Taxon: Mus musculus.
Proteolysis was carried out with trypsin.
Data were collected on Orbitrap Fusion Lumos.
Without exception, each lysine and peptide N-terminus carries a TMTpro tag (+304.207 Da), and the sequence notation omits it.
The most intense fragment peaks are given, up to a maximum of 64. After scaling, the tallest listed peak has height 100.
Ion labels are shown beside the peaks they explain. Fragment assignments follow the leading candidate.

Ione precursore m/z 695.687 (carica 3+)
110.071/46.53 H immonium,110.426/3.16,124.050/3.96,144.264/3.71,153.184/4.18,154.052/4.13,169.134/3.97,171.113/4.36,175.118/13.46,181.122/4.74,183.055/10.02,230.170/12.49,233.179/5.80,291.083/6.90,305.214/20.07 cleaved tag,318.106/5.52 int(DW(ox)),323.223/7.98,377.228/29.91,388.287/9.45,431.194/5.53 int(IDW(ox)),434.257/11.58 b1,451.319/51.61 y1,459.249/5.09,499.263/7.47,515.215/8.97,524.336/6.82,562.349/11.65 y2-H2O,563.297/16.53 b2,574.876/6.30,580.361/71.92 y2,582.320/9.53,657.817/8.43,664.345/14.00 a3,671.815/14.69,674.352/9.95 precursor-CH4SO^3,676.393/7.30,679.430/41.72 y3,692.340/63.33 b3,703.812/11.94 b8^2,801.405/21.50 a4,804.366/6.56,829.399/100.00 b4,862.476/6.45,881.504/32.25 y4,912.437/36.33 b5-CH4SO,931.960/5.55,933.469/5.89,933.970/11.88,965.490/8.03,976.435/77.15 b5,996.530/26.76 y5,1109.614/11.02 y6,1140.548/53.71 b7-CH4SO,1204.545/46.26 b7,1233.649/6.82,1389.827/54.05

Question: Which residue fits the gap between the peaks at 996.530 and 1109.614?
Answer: The separation is 113.084, consistent with leucine or isoleucine (L/I) at residue mass 113.084.

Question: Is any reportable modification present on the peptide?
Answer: Yes. Modification(s): oxidation on M5 and oxidation on W8.

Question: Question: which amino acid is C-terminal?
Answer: Residue: lysine (K).

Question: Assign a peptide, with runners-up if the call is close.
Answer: EEEHM(ox)IDW(ox)VEK
P(correct): 90%

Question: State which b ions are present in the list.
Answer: b1, b2, b3, b4, b5, b7 and b8.

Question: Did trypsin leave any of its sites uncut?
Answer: Zero missed sites.

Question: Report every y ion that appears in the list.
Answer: y1, y2, y3, y4, y5 and y6.

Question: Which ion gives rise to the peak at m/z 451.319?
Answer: The identity of the m/z 451.319 peak is y1: the last residue (K), charge 1+.